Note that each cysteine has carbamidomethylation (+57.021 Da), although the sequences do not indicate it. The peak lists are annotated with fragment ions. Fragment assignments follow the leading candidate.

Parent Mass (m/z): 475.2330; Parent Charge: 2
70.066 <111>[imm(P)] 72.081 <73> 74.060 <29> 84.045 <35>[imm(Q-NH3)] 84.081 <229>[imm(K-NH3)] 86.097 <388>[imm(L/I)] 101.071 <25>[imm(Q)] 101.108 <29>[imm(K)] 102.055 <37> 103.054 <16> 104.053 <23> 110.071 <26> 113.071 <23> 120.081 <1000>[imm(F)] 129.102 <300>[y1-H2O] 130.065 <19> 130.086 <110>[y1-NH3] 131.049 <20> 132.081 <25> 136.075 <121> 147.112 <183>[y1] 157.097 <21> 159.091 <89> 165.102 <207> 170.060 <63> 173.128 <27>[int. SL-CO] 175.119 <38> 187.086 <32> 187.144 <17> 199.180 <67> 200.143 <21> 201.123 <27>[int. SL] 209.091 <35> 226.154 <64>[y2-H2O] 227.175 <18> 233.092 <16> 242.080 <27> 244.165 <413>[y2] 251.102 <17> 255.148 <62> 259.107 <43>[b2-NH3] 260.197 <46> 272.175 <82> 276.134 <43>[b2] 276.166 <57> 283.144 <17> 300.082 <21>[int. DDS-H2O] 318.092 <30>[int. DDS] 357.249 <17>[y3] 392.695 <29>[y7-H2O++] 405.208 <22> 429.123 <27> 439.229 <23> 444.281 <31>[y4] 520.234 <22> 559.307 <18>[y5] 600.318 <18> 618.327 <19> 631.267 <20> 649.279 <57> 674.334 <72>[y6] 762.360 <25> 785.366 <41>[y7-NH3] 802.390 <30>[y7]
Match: FQDDSLPK [99%]
Formula: C42H64N10O15; Calculated monoisotopic mass: 948.4553 Da; Precursor neutral mass: 948.451 Da

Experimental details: Experimental condition: organism: SEM1b microbial consortium (Ruminiclostridium thermocellum, Coprothermobacter proteolyticus, Methanothermobacter thermautotrophicus and others); material: cells from culture; medium: spruce cellulose medium; time: 18 h. Proteins were proteolysed with trypsin. Spectra were recorded on Q Exactive using HCD fragmentation.